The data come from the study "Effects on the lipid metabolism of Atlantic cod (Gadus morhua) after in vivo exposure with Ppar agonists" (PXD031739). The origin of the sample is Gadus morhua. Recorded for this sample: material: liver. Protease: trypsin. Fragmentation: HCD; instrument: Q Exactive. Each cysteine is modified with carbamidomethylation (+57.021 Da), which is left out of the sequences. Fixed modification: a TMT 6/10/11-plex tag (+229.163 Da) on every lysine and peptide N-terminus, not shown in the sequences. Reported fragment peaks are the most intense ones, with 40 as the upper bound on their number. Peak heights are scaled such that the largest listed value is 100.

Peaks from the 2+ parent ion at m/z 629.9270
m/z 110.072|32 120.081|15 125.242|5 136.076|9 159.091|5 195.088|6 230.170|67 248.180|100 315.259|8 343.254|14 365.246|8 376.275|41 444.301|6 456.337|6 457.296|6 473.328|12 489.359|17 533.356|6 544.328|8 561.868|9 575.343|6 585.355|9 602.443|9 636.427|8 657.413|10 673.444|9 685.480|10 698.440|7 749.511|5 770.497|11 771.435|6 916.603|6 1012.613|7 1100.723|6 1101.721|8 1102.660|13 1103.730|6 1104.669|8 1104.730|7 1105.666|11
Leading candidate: LNSIIIK - firm
PTMs: only the fixed ones
Molecular formula: C53[13C]8H109N11[15N]2O14
Precursor error: -2.5 ppm
Share of listed intensity explained: 36%
Taxon: Gadus morhua
Observed mass: 1257.839 Da
Residues whose order the peaks leave open: none
Peaks accounted for: 376.28 (y1 +K), 489.36 (y2 +I), 602.44 (y3 +I), 916.60 (y6 +NSI), 343.25 (b1 +L), 457.30 (b2 +N), 544.33 (b3 +S), 657.41 (b4 +I), 770.50 (b5 +I), 315.26 (a1), 230.17 (cleaved tag)